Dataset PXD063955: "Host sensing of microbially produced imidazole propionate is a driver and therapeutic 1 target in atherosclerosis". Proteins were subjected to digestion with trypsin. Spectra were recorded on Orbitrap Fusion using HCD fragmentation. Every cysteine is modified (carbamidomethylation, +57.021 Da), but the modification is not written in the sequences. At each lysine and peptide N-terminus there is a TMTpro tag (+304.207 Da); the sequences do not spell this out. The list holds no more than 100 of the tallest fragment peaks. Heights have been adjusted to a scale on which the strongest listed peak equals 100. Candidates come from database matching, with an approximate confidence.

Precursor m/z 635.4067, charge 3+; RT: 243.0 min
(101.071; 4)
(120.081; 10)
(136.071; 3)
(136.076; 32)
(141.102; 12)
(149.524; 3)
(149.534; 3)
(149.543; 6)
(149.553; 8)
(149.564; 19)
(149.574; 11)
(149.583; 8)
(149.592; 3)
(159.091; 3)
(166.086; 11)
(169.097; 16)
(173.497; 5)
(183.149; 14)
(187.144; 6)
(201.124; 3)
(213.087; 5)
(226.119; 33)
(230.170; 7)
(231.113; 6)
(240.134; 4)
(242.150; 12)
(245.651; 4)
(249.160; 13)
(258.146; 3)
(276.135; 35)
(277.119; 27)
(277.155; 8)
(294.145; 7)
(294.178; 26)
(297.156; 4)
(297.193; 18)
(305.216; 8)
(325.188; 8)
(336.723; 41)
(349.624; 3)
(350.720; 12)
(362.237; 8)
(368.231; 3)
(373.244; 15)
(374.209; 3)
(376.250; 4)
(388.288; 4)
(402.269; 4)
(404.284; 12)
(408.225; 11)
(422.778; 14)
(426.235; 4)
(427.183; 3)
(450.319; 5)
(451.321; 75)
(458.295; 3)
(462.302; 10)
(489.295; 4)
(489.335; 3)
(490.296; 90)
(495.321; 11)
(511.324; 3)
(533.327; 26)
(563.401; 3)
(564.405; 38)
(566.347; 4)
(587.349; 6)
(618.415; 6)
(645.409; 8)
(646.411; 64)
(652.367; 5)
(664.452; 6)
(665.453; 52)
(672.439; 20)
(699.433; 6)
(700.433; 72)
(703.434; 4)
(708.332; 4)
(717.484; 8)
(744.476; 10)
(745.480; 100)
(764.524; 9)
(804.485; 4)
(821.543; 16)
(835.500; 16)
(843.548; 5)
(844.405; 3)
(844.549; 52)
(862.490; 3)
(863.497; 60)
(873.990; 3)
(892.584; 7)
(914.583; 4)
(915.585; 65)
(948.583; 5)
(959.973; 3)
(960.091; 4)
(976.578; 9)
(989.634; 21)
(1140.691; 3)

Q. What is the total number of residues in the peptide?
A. Residue count: 13.

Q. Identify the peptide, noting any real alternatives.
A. VELVVAPAGVTLK, 99%

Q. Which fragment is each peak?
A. b4 (745.480), y1 (451.321), b6 (915.585), b3 (646.411), b5 (844.549), y3 (665.453), y2 (564.405), internal PAG (226.119), b2 (533.327), y7 (989.634), y5 (821.543), b1 (404.284), y7++ (495.321), y4 (764.524), a4 (717.484), internal PAGV (325.188), whole tag (305.216), y6 (892.584), a3 (618.415), internal PAGVT (426.235), y5-H2O++ (402.269), internal APA (240.134), internal APAG (297.156), internal GVT (258.146), b9 (1140.691)